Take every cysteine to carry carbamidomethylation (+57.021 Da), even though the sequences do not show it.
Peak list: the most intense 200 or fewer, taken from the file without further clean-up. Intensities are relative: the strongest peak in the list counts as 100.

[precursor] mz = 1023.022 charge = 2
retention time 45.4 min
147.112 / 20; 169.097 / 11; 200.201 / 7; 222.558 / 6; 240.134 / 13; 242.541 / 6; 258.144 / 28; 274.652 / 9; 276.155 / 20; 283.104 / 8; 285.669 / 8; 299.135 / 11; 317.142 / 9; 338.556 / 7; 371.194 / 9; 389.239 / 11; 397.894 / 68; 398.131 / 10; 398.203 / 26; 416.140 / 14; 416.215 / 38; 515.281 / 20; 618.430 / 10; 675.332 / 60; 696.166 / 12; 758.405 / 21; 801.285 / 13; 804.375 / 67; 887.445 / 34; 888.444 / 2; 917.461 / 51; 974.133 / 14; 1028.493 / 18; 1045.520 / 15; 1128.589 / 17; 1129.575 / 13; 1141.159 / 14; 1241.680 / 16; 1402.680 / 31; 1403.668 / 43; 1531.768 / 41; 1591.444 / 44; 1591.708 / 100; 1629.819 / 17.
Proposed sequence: VSATGVKDEIQIEGNDIEK [almost certain]
Matched intensity: 55%
Bonds covered: 13 of 18
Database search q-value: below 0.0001
Organism: Schistosoma mansoni
Measured neutral mass: 2044.029 Da
Order not fixed by the main ion series: V1-A3, T4-G5, G14-D16
What each peak is: y1 (147.112), b2-H2O (169.097), b3-H2O (240.134), b3 (258.144), y2 (276.155), internal EIQ (371.194), y3 (389.239), b5-H2O (398.203), internal EGND (416.140), b5 (416.215), b6 (515.281), y6 (675.332), b8 (758.405), y7 (804.375), b9 (887.445), b9 iso1 (888.444), y8 (917.461), y9-NH3 (1028.493), y9 (1045.520), b11 (1128.589), b12 (1241.680), y12 (1402.680), y14 (1629.819)

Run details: The sample material stems from Schistosoma mansoni. Sample conditions: material: esophageal fragment of adult worm; time: adult, 45 days after mouse infection. Peptides were generated by digestion with trypsin. Mass spectrometer: Q Exactive HF.